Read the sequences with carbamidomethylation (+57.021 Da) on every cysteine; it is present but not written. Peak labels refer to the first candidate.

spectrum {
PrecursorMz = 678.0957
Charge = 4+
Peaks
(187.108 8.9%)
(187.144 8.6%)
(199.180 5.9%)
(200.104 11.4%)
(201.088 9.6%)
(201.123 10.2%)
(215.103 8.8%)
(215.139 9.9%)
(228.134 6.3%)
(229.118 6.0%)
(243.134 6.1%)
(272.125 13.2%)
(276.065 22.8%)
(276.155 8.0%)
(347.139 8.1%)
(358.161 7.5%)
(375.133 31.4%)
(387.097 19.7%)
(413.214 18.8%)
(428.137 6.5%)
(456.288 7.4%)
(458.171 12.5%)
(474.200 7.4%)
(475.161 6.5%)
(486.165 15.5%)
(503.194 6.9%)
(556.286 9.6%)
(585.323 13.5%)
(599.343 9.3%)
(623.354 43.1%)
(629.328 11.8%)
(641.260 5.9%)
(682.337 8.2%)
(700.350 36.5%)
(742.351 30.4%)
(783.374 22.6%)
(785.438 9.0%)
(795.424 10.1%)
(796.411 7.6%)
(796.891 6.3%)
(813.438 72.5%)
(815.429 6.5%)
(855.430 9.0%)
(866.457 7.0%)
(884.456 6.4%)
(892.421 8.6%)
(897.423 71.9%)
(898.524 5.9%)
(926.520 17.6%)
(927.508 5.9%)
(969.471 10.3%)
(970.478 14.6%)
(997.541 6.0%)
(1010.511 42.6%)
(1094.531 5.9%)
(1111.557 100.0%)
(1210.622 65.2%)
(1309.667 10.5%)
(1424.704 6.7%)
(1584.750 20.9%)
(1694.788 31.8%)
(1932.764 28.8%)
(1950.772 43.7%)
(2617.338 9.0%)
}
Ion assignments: 276.155 -> y2 | 413.214 -> y3 | 623.354 -> y5 | 783.374 -> y6 | 897.423 -> y7 | 1010.511 -> y8 | 1111.557 -> y9 | 556.286 -> y9^2 | 1210.622 -> y10 | 1424.704 -> y12 | 1584.750 -> y13 | 892.421 -> y15^2 | 215.103 -> b2 | 456.288 -> b4 | 585.323 -> b5 | 700.350 -> b6 | 813.438 -> b7 | 926.520 -> b8 | 997.541 -> b9 | 1094.531 -> y9-NH3 | 1694.788 -> y14-H2O | 682.337 -> b6-H2O | 795.424 -> b7-H2O | 796.411 -> b7-NH3 | 187.108 -> a2 | 785.438 -> a7 | 898.524 -> a8 | 187.144 -> int TI-CO | 200.104 -> int AQ | 201.123 -> int VT | 215.139 -> int TI | 228.134 -> int IN | 229.118 -> int DL | 243.134 -> int LE | 276.065 -> int CD | 358.161 -> int LED | 375.133 -> int CDV | 474.200 -> int CDVV | 475.161 -> int AQCD | 503.194 -> int QCDV
Sequence: VDKLEDLLAQCDVVTINCPLHEK
Assignment confidence: 0.99
PTMs: only the fixed ones | Mass error: +0.9 ppm | Intensity explained: 73% | Backbone bonds with an ion: 17 of 22 | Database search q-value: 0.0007 | Measured neutral mass: 2708.354 Da | Order taken from the database: V1-D2, K3-L4, D12-V13, P19-L20, E22-K23

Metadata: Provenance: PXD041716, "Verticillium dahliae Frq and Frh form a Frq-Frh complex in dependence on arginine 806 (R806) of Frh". Organism(s): Verticillium dahliae JR2. The sample: strain: JR2; material: mycelium; medium: simulated xylem medium; time: 2 days; extract: GFP pull-down eluate. Digestion enzyme: trypsin. The experiment used Q Exactive HF as its mass spectrometer. Multiply charged fragments may be listed at their singly charged m/z, since the data were charge-deconvoluted.